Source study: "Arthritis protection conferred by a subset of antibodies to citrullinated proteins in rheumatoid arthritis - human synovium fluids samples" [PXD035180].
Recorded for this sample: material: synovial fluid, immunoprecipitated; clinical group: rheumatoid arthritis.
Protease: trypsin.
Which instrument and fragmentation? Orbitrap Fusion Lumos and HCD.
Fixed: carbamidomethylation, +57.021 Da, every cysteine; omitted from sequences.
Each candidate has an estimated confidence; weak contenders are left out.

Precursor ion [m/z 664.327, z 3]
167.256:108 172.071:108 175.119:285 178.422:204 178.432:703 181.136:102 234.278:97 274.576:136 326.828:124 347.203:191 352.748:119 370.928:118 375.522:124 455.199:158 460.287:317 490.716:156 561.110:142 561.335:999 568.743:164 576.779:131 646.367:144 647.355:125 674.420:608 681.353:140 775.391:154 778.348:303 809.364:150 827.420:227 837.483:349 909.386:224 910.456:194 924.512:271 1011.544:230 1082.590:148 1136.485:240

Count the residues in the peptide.
The peptide is 17 residues long.

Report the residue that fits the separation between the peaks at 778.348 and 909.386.
Here the gap is 131.038, a match for methionine (M) with its residue mass of 131.040.

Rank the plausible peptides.
(+43.01)-QSNNKYMASSYLTLTAR
Match confidence: strong, 90%

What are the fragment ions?
* 172.071 = b1
* 175.119 = y1
* 347.203 = y3
* 455.199 = b7++
* 460.287 = y4
* 490.716 = b8++
* 561.335 = y5
* 568.743 = b10-H2O++
* 674.420 = y6
* 778.348 = b6
* 837.483 = y7
* 909.386 = b7
* 910.456 = y16++
* 924.512 = y8
* 1011.544 = y9
* 1082.590 = y10
* 1136.485 = b10-H2O

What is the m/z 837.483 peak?
The peak at m/z 837.483 belongs to y7, i.e. the last 7 residues (YLTLTAR), charge 1+.

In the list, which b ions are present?
b1, b6, b7 and b8.

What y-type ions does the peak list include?
y1, y3, y4, y5, y6, y7, y8, y9, y10 and y16.

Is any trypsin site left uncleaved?
Yes; the enzyme missed 1, after K5.